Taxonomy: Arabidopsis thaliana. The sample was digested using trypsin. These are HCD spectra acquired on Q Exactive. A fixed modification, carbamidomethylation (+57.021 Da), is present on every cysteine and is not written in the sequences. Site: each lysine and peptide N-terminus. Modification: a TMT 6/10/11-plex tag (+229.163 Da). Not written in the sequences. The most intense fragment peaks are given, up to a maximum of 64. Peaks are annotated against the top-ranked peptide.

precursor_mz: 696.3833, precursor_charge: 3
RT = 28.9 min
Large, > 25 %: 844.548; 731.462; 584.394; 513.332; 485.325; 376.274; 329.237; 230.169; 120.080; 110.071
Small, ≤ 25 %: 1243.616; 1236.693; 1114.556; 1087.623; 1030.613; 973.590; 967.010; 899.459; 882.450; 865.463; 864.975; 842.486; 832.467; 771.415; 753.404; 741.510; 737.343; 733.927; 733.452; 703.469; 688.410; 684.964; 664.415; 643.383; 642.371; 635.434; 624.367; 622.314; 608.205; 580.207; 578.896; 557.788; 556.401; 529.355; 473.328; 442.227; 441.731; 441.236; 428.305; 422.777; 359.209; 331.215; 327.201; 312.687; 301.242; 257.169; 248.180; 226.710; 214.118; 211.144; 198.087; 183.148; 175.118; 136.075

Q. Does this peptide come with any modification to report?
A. Nope.

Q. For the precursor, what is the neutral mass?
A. 2086.128 Da; that is (m/z − 1.00728) times 3.

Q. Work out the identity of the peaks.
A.
ion	m/z
y1	376.27
y2	513.33
y2²⁺	257.17
y3	642.37
y4	771.42
y5	899.46
y8	1114.56
y8²⁺	557.79
y9	1243.62
y9²⁺	622.31
b1	329.24
b2	428.31
b3	485.33
b4	584.39
b5	731.46
b6	844.55
b7	973.59
b8	1030.61
b9	1087.62
y3-H2O	624.37
y3-H2O²⁺	312.69
y4-H2O	753.40
y5-NH3	882.45
y5-H2O²⁺	441.24
y5-NH3²⁺	441.73
a1	301.24
a4	556.40
a5	703.47
immonium H	110.07
immonium F	120.08
intact tag	230.17
y5-NH3²⁺ iso1	442.23
y3 iso1	643.38

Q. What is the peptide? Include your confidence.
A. {"VVGVFLEGGTQEEHK": "confident"}

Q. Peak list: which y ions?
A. y1, y2, y3, y4, y5, y8 and y9.

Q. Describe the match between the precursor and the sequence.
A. The m/z should be 696.3894 in theory, so the error is -8.8 ppm.